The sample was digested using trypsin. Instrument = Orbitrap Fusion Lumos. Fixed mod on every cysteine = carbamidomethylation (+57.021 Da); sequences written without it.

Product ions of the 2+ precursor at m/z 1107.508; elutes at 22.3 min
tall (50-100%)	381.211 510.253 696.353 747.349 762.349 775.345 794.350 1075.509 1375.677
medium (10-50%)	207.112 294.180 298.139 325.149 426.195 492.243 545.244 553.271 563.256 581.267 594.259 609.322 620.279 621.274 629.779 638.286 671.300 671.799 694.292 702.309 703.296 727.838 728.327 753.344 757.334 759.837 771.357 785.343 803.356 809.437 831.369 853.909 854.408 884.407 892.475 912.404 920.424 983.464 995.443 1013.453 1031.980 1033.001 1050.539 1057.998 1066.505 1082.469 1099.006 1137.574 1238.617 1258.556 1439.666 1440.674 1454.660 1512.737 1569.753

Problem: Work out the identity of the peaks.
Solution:
  294.18 y2+ +FK
  381.21 y3+ +S
  510.25 y4+ +E
  609.32 y5+ +V
  696.35 y6+ +S
  809.44 y7+ +L
  1439.67 y13+
  581.27 b6+
  638.29 b7+ +G
  775.35 b8+ +H
  912.40 b9+ +H
  1013.45 b10+ +T
  594.26 b12++ +SS
  1258.56 b13+ +A
  629.78 b13++
  703.30 b14++ +M[+15.9949]
  759.84 b15++ +L
  803.36 b16++ +S
  492.24 y4-H2O+
  892.48 y8-CH4SO+
  1050.54 y10-CH4SO+
  1137.57 y11-CH4SO+
  1238.62 y12-CH4SO+
  1375.68 y13-CH4SO+
  1512.74 y14-CH4SO+
  1569.75 y15-CH4SO+
  325.15 b4-H2O+
  426.20 b5-H2O+
  563.26 b6-H2O+
  620.28 b7-H2O+
  757.33 b8-H2O+
  995.44 b10-H2O+
  1082.47 b11-H2O+
  694.29 b14-H2O++
  794.35 b16-H2O++
  553.27 a6+
  747.35 a8+
  884.41 a9+
  1075.51 p-CH4SO++
  1099.01 p-NH3++
  1440.67 y13+ isotope

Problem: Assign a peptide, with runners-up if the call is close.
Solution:
1. SPGTTHGHHTSSAM[+15.9949]LSVESFK [0.99]

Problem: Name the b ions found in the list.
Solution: b6, b7, b8, b9, b10, b12, b13, b14, b15 and b16.

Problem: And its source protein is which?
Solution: Candidate deacetylase Carbohydrate esterase family 14 (Fjoh_2961, A5FFN5), residues 163 to 183.

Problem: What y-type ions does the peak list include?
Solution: y2, y3, y4, y5, y6, y7 and y13.